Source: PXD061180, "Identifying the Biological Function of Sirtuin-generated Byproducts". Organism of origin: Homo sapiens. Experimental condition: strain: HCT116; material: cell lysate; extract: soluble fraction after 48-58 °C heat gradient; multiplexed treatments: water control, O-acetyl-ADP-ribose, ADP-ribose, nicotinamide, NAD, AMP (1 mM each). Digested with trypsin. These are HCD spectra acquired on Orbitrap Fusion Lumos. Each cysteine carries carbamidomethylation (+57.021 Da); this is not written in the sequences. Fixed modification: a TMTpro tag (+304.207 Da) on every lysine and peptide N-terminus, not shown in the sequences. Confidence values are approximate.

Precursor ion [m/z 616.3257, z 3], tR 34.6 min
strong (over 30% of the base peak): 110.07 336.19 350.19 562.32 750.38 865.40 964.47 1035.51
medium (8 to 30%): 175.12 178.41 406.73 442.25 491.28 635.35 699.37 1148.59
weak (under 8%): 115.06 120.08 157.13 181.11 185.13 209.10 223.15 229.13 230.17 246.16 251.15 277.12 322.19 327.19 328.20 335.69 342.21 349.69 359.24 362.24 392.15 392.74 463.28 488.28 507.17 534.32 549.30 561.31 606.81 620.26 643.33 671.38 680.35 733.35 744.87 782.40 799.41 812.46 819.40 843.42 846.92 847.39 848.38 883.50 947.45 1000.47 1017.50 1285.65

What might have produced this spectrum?
GEAHLAVN[+0.9840]DFELAR [confident]

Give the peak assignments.
175.12 -> y1 | 246.16 -> y2 | 359.24 -> y3 | 488.28 -> y4 | 635.35 -> y5 | 750.38 -> y6 | 865.40 -> y7 | 964.47 -> y8 | 1035.51 -> y9 | 1148.59 -> y10 | 1285.65 -> y11 | 643.33 -> y11++ | 362.24 -> b1 | 491.28 -> b2 | 562.32 -> b3 | 699.37 -> b4 | 350.19 -> b4++ | 812.46 -> b5 | 406.73 -> b5++ | 883.50 -> b6 | 442.25 -> b6++ | 549.30 -> b8++ | 606.81 -> b9++ | 680.35 -> b10++ | 744.87 -> b11++ | 229.13 -> y2-NH3 | 342.21 -> y3-NH3 | 733.35 -> y6-NH3 | 847.39 -> y7-H2O | 848.38 -> y7-NH3 | 947.45 -> y8-NH3 | 1017.50 -> y9-H2O | 463.28 -> a2 | 534.32 -> a3 | 671.38 -> a4 | 157.13 -> internal-LA-CO | 181.11 -> internal-AH-CO | 185.13 -> internal-LA | 209.10 -> internal-AH | 223.15 -> internal-HL-CO | 251.15 -> internal-HL | 277.12 -> internal-FE | 322.19 -> internal-AHL | 392.15 -> internal-DFE | 507.17 -> internal-N[+0.9840]DFE | 110.07 -> H immonium | 120.08 -> F immonium

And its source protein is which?
Peptidyl-prolyl cis-trans isomerase FKBP4 (FKBP4, Q02790), residues 360 to 373.

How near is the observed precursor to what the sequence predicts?
By calculation the m/z is 616.3255, which means an error of +0.4 ppm.